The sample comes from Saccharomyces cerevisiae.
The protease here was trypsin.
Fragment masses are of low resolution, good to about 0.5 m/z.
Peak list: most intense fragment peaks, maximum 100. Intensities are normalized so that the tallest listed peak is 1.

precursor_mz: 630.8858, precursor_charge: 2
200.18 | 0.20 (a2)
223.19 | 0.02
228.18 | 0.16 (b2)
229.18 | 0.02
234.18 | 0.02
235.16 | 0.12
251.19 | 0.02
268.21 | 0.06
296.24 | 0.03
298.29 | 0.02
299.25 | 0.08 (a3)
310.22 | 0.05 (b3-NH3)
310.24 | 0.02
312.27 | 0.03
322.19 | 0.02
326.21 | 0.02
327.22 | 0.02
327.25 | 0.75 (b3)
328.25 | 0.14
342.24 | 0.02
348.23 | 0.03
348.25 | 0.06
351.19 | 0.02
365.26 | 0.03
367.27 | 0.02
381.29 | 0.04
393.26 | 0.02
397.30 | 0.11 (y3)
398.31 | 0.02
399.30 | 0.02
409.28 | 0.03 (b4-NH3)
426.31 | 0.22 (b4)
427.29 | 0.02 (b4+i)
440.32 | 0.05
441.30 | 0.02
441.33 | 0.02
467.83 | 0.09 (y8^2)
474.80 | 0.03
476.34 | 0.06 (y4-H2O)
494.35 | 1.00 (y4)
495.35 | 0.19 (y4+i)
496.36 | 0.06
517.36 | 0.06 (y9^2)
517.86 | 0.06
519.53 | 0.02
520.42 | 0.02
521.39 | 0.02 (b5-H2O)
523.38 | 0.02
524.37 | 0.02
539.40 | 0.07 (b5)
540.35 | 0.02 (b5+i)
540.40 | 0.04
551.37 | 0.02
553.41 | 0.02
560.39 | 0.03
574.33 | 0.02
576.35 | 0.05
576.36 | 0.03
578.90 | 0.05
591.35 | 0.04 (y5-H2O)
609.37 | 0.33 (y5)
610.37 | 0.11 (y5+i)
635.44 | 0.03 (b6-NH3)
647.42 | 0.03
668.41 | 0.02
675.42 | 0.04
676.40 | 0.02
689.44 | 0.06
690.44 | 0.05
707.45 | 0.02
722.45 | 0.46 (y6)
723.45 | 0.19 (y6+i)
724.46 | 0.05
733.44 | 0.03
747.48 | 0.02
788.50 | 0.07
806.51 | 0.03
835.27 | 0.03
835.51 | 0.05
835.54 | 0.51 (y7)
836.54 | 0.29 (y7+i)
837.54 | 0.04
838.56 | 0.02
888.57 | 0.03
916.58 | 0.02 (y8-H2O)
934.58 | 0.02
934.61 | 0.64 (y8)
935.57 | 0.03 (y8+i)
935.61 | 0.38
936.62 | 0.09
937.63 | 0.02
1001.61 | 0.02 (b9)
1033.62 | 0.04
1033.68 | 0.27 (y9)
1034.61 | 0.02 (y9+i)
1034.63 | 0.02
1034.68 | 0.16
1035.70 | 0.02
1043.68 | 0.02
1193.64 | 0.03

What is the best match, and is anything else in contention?
  NLVVLIDPHLK, probability 99%